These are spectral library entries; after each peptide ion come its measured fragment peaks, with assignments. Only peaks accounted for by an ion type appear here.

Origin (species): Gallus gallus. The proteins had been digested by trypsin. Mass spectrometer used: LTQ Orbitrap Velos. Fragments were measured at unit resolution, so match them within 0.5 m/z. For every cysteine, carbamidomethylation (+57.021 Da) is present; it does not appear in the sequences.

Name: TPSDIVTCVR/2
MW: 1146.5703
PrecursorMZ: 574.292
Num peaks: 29
171.1 2 a2+
199.1 6 b2+
268.2 4 b3-H2O+
274.4 3 y2+
383.3 5 b4-H2O+
401.2 16 b4+
434.3 15 y3+
435.3 4 y3+ isotope
475.3 2 y8++
486.3 13 a5+
496.3 14 b5-H2O+
497.4 3 b5-H2O+ isotope
514.3 21 b5+
515.5 6 b5+ isotope
523.9 83 y9++
535.3 70 y4+
536.3 13 y4+ isotope
595.4 8 b6-H2O+
613.4 6 b6+
614.5 3 b6+ isotope
634.4 100 y5+
635.4 27 y5+ isotope
747.5 29 y6+
748.5 10 y6+ isotope
862.5 21 y7+
863.5 11 y7+ isotope
931.6 5 y8-H2O+
949.6 37 y8+
950.6 14 y8+ isotope
Probability: 0.99

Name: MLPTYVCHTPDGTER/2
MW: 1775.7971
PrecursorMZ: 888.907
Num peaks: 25
444.3 2 y4-H2O+
462.3 19 y4+
463.3 6 y4+ isotope
674.4 19 y6+
675.5 7 y6+ isotope
758.2 39 y13-H2O++
767.1 100 y13++
775.4 9 y7+
776.5 6 y7+ isotope
912.5 12 y8+
913.5 7 y8+ isotope
1002.4 6 b8+
1054.5 3 y9-H2O+
1055.5 3 y9-NH3+
1072.5 25 y9+
1073.5 9 y9+ isotope
1103.5 8 b9+
1104.6 4 b9+ isotope
1171.5 11 y10+
1315.7 7 b11+
1334.7 4 y11+
1335.7 2 y11+ isotope
1435.6 2 y12+
1532.8 4 y13+
1533.8 3 y13+ isotope
Probability: 0.99

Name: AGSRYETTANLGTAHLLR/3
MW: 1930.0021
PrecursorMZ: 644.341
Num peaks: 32
269.7 6 y4++
401.4 11 y3+
441.0 13 y8++
498.0 8 y9++
517.4 12 b10-H2O++ or b5-H2O+
526.3 26 b10++
533.4 8 y10++
538.3 43 y4+
539.3 13 y4+ isotope
583.0 29 b11++
609.4 32 y5+
610.4 13 y5+ isotope
664.3 12 b6+
665.4 7 b6+ isotope
710.5 31 y6+
711.4 11 y6+ isotope
749.5 23 y7-H2O+
750.5 9 y7-H2O+ isotope
767.5 100 y7+
768.5 47 y7+ isotope
822.6 17 b16++
862.5 8 y8-H2O+
866.4 12 b8+
879.2 16 b17++
880.5 18 y8+
881.6 10 y8+ isotope
937.4 21 b9+
938.4 9 b9+ isotope
994.4 10 y9+
995.5 6 y9+ isotope
1051.5 25 b10+
1052.5 17 b10+ isotope
Probability: 0.99

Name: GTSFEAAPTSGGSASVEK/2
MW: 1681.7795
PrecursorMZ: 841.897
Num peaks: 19
276.2 1 y2+
462.3 2 y4+
533.4 1 y5+
575.4 3 b6-H2O+
620.5 2 y6+
646.3 23 b7-H2O+
664.4 9 b7+
665.3 3 b7+ isotope
734.4 5 y8+
735.4 2 y8+ isotope
1001.6 5 y11-H2O+
1019.5 100 y11+
1020.5 50 y11+ isotope
1090.6 23 y12+
1091.6 11 y12+ isotope
1161.6 11 y13+
1162.6 6 y13+ isotope
1407.6 3 b16+
1536.8 3 b17+
Probability: 0.99